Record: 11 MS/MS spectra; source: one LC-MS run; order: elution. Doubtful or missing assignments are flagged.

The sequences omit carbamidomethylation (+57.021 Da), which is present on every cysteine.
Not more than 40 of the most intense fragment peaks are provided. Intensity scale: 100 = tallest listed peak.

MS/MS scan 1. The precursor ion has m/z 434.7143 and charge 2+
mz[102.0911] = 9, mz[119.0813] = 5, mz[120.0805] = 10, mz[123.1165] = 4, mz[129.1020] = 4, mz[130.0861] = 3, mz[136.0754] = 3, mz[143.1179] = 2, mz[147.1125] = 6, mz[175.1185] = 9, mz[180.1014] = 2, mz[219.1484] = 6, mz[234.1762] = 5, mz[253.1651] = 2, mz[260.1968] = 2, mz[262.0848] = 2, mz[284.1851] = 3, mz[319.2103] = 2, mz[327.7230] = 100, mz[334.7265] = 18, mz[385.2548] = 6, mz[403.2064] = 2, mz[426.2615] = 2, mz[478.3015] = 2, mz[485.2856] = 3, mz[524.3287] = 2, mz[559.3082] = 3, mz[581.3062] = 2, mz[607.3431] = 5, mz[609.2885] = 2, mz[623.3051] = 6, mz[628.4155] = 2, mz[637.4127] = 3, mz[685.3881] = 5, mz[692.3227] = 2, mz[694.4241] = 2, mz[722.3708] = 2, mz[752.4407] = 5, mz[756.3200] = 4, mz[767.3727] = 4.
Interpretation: TCEAFIK [0.90]
Explained peaks:
- 120.0805: immonium F
- 147.1125: y1
- 607.3431: y5
- 129.1020: y1-H2O
- 767.3727: y6
- 130.0861: y1-NH3
- 260.1968: y2
- 262.0848: b2
- 478.3015: y4

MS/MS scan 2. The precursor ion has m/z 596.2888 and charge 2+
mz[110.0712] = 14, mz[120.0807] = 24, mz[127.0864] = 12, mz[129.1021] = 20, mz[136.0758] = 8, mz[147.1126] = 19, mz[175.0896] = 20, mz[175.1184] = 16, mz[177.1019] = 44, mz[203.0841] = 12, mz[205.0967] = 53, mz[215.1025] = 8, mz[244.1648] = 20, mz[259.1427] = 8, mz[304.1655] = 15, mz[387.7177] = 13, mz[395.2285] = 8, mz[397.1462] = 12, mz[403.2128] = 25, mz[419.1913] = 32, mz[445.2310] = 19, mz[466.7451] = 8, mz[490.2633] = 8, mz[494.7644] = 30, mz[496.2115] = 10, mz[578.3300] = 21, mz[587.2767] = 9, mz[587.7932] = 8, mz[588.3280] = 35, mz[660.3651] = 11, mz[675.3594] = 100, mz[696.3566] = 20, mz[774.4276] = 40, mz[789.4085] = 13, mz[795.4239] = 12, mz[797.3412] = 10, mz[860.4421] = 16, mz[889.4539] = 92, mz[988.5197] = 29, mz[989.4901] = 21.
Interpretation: AMEAEAIETAR [0.90]
Explained peaks:
- 989.4901: y9
- 175.0896: a2
- 860.4421: y8
- 175.1184: y1
- 789.4085: y7
- 203.0841: b2
- 660.3651: y6
- 587.2767: precursor-H2O++
Another precursor seems to contribute: GFVDVSGKPMR, 2+, precursor 596.81. Ions: b2 205.0967, b3 304.1655, y3 403.2128, b4 419.1913, y5 588.3280, y6 675.3594, y7 774.4276, y8 889.4539, y9 988.5197

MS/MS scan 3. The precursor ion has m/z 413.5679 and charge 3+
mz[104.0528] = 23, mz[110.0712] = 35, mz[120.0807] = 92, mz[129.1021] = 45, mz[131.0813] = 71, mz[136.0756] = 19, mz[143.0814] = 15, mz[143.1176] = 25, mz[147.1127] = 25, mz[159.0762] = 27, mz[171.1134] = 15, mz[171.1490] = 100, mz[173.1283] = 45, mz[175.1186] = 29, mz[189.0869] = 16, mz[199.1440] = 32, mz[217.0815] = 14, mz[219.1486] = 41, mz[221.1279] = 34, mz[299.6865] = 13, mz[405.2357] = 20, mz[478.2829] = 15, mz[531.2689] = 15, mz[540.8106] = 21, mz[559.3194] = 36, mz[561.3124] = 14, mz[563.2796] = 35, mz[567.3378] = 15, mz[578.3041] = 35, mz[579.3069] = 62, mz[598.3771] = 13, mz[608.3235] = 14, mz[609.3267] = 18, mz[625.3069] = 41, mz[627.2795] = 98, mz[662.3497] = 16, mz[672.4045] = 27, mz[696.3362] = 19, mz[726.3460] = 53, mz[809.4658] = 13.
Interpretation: SATGIHLGEVVR [0.90]
Explained peaks:
- 131.0813: a2
- 559.3194: y5
- 110.0712: immonium H
- 175.1186: y1
- 672.4045: y6
- 159.0762: b2
- 540.8106: y10++
- 405.2357: y7++
- 809.4658: y7

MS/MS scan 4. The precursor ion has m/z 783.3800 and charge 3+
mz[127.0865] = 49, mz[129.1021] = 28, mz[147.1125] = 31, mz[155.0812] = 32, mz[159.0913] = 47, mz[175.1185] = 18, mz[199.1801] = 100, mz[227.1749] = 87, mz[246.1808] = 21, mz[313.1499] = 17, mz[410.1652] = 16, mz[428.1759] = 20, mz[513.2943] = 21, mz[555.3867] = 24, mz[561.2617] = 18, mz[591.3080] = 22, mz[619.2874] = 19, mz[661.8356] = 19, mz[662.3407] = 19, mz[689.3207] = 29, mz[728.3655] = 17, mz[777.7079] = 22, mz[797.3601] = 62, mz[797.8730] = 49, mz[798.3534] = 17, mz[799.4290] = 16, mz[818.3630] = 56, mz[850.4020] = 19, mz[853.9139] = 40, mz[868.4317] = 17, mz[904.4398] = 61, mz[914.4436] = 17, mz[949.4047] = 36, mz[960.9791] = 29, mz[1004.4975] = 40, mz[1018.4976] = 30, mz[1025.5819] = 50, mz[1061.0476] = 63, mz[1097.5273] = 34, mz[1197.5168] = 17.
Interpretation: GPGTDLTIGLADGHEWHGGASTAK [0.90]
Explained peaks:
- 904.4398: y18++
- 127.0865: a2
- 159.0913: immonium W
- 853.9139: y17++
- 1097.5273: y22++
- 155.0812: b2
- 147.1125: y1
- 1018.4976: y20++
- 960.9791: y19++
- 129.1021: y1-H2O
- 777.7079: precursor-NH3+++
- 591.3080: y7
- 428.1759: b5
- 619.2874: y12++
- 728.3655: y8
- 313.1499: b4
- 914.4436: y9
- 410.1652: b5-H2O
Another precursor seems to contribute: IGEVHDGAATMDWM(+15.99)EQEQER, 3+, precursor 783.33. Ions: y1 175.1185, y4 561.2617, y5 689.3207, y6 818.3630, b9 850.4020, b12 1197.5168

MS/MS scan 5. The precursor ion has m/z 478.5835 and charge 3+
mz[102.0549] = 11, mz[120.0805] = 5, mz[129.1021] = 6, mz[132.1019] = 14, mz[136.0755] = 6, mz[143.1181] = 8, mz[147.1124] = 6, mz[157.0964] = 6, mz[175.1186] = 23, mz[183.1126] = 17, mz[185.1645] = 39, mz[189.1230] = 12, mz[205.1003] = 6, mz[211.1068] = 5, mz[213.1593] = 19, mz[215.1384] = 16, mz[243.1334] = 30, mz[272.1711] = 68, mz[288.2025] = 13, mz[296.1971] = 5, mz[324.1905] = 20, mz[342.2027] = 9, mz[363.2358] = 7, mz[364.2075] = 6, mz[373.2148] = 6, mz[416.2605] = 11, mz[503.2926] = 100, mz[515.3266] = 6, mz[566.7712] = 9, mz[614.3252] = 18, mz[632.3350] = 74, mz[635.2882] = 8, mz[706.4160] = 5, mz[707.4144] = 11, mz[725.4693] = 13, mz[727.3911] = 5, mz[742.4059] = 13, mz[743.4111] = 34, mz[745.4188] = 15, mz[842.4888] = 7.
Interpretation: RPDEHPGLTELGL [0.90]
Explained peaks:
- 132.1019: y1
- 189.1230: y2
- 102.0549: immonium E
- 566.7712: b10++
- 635.2882: b5

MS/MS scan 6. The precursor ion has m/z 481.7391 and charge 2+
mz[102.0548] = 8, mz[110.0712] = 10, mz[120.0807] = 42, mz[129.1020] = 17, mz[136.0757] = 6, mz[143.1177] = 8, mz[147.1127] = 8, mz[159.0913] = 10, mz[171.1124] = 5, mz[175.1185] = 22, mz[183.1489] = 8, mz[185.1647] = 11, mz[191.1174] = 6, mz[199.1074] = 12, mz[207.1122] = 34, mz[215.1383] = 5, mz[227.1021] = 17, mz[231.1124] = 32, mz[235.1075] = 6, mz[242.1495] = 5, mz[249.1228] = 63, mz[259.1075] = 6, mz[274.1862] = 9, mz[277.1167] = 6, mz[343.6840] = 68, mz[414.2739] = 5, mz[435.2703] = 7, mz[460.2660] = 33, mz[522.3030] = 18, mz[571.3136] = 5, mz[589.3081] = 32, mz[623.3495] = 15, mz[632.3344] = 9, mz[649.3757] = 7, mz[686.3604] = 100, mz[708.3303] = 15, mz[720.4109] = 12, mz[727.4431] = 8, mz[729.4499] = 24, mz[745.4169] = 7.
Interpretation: EFPEWVR [0.99]
Explained peaks:
- 686.3604: y5
- 343.6840: y5++
- 249.1228: a2
- 120.0807: immonium F
- 460.2660: y3
- 589.3081: y4
- 175.1185: y1
- 227.1021: internal PE
- 199.1074: internal PE-CO
- 159.0913: immonium W
- 274.1862: y2
- 102.0548: a1
- 277.1167: b2
- 259.1075: b2-H2O

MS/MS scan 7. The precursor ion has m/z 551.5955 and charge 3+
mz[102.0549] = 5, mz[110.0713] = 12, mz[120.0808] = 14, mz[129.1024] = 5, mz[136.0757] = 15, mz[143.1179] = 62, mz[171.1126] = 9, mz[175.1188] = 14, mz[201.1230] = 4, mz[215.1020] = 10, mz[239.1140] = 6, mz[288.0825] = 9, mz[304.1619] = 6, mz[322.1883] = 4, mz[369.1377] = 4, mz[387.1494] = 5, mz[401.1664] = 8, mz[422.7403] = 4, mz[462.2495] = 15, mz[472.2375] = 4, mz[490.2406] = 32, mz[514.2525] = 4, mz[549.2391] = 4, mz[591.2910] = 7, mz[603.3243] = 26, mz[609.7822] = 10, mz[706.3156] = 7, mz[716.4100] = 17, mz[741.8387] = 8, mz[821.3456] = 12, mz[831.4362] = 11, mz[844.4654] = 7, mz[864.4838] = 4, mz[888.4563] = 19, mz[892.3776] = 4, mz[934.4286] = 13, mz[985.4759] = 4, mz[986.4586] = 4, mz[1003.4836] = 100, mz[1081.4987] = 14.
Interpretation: GIYTHFLDDEGMVR [0.99]
Explained peaks:
- 143.1179: a2
- 462.2495: y4
- 136.0757: immonium Y
- 1081.4987: y9
- 120.0808: immonium F
- 175.1188: y1
- 934.4286: y8
- 821.3456: y7
- 110.0713: immonium H
- 609.7822: y10++
- 171.1126: b2
- 741.8387: y12++
- 706.3156: y6
- 591.2910: y5
- 239.1140: internal TH
- 102.0549: immonium E

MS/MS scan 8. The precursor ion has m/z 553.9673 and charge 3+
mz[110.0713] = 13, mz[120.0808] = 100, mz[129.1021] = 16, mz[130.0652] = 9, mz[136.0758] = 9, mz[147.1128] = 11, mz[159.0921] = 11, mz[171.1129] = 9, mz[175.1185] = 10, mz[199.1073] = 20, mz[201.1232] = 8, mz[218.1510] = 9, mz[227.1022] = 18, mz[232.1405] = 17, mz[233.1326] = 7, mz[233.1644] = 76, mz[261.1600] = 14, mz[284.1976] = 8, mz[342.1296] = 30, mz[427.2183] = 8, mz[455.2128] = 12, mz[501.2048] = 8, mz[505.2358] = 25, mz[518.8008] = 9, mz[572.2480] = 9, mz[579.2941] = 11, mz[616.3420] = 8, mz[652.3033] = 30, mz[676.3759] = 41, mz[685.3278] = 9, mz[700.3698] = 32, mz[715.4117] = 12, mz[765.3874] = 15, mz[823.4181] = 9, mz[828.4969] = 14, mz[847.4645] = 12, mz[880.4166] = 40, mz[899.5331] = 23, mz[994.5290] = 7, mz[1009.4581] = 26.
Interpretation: FITDFHALVQQAAAK [0.99]
Explained peaks:
- 120.0808: immonium F
- 233.1644: a2
- 700.3698: y13++
- 899.5331: y9
- 129.1021: y1-H2O
- 828.4969: y8
- 261.1600: b2
- 110.0713: immonium H
- 715.4117: y7
- 147.1128: y1
- 518.8008: y10++
- 218.1510: y2
- 284.1976: internal ALV
- 616.3420: y6
- 201.1232: y2-NH3

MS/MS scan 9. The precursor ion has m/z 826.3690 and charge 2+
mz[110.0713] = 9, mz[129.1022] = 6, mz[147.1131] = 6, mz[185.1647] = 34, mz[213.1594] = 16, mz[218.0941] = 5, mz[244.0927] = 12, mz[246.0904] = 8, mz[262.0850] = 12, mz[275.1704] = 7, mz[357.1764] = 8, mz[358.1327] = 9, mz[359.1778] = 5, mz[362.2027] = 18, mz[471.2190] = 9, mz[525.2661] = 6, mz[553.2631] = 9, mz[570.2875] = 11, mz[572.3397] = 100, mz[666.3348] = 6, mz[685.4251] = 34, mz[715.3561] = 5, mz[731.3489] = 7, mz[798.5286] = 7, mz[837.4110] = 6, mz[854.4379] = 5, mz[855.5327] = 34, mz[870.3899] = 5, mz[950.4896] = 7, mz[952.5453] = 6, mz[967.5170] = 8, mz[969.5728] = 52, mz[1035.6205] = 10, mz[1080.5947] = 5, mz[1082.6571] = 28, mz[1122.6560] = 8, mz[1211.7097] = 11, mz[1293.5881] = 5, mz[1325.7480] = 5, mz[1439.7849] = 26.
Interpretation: NMIEQSSM(+15.99)PIFMAH [0.30]; NMIEQSSMPIFM(+15.99)AH [0.30]
The site of the modification is ambiguous.
Explained peaks under the best match:
- 110.0713: immonium H
- 246.0904: b2
- 715.3561: y6
- 218.0941: a2
- 359.1778: b3
Another precursor seems to contribute: IVGGNELNGIIPISGAK, 2+, precursor 826.47. Ions: y1 147.1131, b2 213.1594, y3 275.1704, y4 362.2027, b6 570.2875, y6 572.3397, y7 685.4251, b9 854.4379, y9 855.5327, b10 967.5170, y10 969.5728, y11 1082.6571, y13 1325.7480, y15 1439.7849

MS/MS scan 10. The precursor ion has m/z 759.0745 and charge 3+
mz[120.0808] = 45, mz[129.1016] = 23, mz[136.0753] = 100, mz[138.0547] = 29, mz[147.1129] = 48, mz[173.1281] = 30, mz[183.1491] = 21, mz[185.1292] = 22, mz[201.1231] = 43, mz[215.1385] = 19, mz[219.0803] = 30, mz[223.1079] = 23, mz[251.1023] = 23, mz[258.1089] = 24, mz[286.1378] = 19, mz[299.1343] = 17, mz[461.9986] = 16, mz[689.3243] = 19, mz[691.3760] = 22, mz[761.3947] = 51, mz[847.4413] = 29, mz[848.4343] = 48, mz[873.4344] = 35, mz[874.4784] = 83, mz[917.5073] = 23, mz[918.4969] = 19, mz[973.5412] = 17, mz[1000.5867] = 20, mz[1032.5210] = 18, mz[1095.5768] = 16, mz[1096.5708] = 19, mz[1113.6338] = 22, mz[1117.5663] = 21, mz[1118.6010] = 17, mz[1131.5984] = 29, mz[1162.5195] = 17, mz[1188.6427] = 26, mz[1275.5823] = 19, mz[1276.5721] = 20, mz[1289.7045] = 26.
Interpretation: AM(+15.99)LEDIAILTGGTVISEDLGIK [0.90]
Explained peaks:
- 874.4784: y8
- 761.3947: y7
- 147.1129: y1
- 873.4344: b8
- 219.0803: b2
- 1188.6427: y12
- 1289.7045: y13
- 129.1016: y1-H2O
- 1113.6338: y11-H2O
- 286.1378: internal DLG
- 689.3243: b6
- 973.5412: y9

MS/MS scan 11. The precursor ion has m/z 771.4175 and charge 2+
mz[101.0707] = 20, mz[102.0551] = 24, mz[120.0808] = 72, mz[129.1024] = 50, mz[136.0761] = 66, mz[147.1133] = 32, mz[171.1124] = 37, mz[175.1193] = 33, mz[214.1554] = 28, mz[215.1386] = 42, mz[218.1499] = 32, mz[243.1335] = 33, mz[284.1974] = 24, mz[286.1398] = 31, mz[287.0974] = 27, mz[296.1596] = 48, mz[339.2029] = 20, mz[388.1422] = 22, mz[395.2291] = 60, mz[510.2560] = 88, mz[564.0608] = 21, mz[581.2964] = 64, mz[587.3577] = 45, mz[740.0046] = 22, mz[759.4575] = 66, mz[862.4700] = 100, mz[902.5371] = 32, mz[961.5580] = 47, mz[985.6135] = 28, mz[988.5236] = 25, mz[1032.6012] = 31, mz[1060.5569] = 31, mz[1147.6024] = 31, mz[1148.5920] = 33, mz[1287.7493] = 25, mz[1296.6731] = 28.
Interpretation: (-17.03)-QAIVDAVFQGAAAVAK [0.99]
Explained peaks:
- 862.4700: y9
- 510.2560: b5
- 120.0808: immonium F
- 581.2964: b6
- 395.2291: b4
- 129.1024: y1-H2O
- 296.1596: b3
- 961.5580: y10
- 587.3577: y7
- 171.1124: internal AV
- 218.1499: y2
- 147.1133: y1
- 1147.6024: y12
- 286.1398: internal VDA
- 1032.6012: y11
- 284.1974: internal AIV
- 101.0707: immonium Q

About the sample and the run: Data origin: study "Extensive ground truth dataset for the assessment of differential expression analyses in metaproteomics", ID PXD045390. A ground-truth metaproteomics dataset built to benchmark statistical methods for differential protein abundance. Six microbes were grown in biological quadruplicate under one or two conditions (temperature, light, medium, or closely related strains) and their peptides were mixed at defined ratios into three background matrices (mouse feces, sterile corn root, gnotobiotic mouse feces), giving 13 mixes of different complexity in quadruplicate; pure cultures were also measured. The enzyme used for digestion was trypsin. The instrument was Orbitrap Exploris 480, and the fragmentation method was HCD.